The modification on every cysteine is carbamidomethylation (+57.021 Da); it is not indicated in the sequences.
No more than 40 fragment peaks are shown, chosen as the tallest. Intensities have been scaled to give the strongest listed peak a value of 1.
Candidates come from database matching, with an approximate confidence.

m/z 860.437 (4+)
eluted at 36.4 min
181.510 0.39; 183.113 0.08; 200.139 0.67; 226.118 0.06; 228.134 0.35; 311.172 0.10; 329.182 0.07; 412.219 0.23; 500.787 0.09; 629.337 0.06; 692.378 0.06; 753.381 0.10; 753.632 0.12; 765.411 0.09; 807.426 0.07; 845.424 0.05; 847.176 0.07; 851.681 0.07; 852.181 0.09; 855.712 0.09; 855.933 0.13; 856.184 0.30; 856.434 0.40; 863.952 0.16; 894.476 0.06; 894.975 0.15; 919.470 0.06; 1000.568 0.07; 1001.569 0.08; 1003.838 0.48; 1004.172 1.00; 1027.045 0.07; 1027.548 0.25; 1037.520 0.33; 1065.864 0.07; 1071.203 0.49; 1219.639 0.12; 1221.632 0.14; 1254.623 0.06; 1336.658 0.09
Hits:
#1 NLTTPQLYEMALAHEPGTHITSSGALATLSGEK 60%
Ion assignments: 1004.172 [y29+++ iso1], 200.139 [a2], 1071.203 [y31+++], 1003.838 [y29+++], 856.434 [parent-NH3++++ iso1], 228.134 [b2], 1037.520 [y30+++], 856.184 [parent-NH3++++], 412.219 [b4-H2O], 863.952 [y18++], 1221.632 [y13], 855.933 [parent-H2O++++], 311.172 [b3-H2O], 329.182 [b3], 1254.623 [y25++], 226.118 [int(PQ)], 919.470 [y19-H2O++]

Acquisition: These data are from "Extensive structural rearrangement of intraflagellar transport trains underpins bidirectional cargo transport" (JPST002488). Sample: Chlamydomonas reinhardtii. Deciliated cilia cross-linked in situ with 1 mM DSSO, acetone precipitated, reduced, alkylated, digested with trypsin/LysC, C18 desalted, fractionated by Superdex 30 size exclusion chromatography; Orbitrap Eclipse LC-MS with FAIMS at several compensation voltages. Conditions of this sample: strain: CC-4422 (dhc1b-3, mt+); genotype: dhc1b-3 temperature-sensitive dynein-2 heavy chain mutant; material: cilia; treatment: 34 °C for 10 hours, in situ DSSO cross-linking; medium: Tris-acetate-phosphate (TAP); extract: DSSO cross-linked peptides, size exclusion chromatography fraction; fraction: SEC A4. The protein sample was treated with trypsin for digestion. Instrument | Orbitrap Eclipse.